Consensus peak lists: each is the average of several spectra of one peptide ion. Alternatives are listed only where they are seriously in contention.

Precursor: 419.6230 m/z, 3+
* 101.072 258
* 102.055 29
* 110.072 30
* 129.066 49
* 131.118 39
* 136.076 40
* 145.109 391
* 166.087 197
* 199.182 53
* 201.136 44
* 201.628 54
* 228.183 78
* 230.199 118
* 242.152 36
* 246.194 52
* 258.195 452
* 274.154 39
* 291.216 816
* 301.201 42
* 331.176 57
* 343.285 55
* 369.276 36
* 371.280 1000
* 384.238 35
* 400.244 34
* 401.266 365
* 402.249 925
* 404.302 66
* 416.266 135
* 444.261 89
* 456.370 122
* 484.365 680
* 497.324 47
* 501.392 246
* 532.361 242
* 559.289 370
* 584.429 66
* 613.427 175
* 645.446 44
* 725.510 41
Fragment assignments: 291.216 y1, 532.361 y3, 645.446 y4, 258.195 b1, 371.280 b2, 484.365 b3, 725.510 b5, 401.266 y2-H2O, 402.249 y2-NH3, 201.628 y2-NH3 2+, 230.199 a1, 343.285 a2, 456.370 a3, 242.152 int IQ, 101.072 Q immonium, 145.109 cleaved tag
Best hit: (itraq4)-IIIQLLQK(itraq4), 99%
Modifications: an iTRAQ 4-plex tag on the N-terminus and an iTRAQ 4-plex tag on K8
Molecular formula: C54[13C]6H109N13[15N]2O13
Monoisotopic mass: 1255.8471 Da
Share of listed intensity explained: 73%
Bond coverage: 6 of 7
Residues whose order the peaks leave open: L6-Q7

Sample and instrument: Sample source (organism): Plasmodium falciparum. The method of fragmentation was HCD.